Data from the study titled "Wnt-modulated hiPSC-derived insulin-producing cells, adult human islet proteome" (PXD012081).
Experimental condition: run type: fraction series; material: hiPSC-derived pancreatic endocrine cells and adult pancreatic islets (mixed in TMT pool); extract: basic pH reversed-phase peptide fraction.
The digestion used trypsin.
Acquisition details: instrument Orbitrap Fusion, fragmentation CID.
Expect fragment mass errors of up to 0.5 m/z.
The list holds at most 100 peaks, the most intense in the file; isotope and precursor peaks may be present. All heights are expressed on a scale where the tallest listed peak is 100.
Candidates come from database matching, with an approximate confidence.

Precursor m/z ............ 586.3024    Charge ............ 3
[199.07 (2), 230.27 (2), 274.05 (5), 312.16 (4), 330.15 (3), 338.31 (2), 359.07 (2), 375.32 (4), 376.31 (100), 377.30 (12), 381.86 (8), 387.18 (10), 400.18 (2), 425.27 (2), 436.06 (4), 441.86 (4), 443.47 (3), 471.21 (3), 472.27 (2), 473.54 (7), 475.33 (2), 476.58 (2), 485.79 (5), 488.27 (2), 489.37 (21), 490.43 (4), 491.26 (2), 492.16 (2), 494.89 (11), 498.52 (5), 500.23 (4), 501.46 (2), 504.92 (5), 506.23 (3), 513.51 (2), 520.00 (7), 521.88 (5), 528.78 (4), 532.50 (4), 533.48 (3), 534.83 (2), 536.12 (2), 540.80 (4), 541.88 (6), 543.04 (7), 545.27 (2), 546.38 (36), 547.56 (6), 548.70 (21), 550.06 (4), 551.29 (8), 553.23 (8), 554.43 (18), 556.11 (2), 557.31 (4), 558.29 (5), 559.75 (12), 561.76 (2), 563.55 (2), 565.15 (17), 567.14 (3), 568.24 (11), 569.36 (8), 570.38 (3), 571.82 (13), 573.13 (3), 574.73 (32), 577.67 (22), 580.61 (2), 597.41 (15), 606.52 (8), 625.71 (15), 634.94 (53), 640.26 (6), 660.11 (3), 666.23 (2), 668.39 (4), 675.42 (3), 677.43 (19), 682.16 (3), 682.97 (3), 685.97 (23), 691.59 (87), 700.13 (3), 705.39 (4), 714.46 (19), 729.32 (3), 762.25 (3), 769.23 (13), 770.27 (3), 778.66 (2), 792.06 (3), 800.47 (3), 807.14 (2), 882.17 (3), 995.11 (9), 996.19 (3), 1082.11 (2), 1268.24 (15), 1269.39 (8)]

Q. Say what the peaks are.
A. 376.31 = y1 | 489.37 = y2 | 546.38 = y3 | 675.42 = y4 | 494.89 = y7^2 | 559.75 = y8^2 | 685.97 = y10^2 | 714.46 = y11^2 | 548.70 = y13^3 | 330.15 = b3 | 387.18 = b4 | 640.26 = b6 | 769.23 = b7 | 541.88 = b10^2 | 606.52 = b11^2 | 634.94 = b12^2 | 691.59 = b13^2 | 312.16 = b3-18 | 597.41 = b11-18^2 | 625.71 = b12-18^2 | 377.30 = y1 13C | 490.43 = y2 13C | 547.56 = y3 13C | 770.27 = b7 13C

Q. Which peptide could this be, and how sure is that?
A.
1. (+42.01)-ASEGPREPESEGIK(+229.16), 0.99